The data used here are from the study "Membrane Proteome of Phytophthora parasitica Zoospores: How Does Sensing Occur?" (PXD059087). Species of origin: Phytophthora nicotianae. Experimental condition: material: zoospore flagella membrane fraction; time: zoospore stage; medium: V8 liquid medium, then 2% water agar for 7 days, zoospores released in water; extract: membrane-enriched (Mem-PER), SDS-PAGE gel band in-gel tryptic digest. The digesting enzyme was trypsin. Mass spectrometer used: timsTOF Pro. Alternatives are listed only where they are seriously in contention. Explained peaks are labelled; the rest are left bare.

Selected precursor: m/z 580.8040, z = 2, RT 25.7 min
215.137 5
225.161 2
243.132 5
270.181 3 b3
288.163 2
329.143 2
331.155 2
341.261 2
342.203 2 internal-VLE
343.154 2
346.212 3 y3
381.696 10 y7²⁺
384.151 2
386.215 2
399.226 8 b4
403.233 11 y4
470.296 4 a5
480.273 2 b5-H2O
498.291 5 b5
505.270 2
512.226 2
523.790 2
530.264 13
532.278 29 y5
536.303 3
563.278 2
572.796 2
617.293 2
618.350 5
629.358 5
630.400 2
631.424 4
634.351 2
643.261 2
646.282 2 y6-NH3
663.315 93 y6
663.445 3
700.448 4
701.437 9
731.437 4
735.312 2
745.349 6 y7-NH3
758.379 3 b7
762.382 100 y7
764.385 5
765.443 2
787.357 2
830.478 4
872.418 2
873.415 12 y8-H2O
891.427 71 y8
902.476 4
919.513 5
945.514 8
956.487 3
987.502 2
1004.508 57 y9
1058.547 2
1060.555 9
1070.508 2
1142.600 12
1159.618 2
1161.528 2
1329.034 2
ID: GVLEVMEGQAK (secure, 99%)
Mods: none
Theoretical neutral mass: 1159.5907 Da
Mass error: +2.4 ppm
Matched intensity: 72%
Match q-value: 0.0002
Precursor neutral mass: 1159.593 Da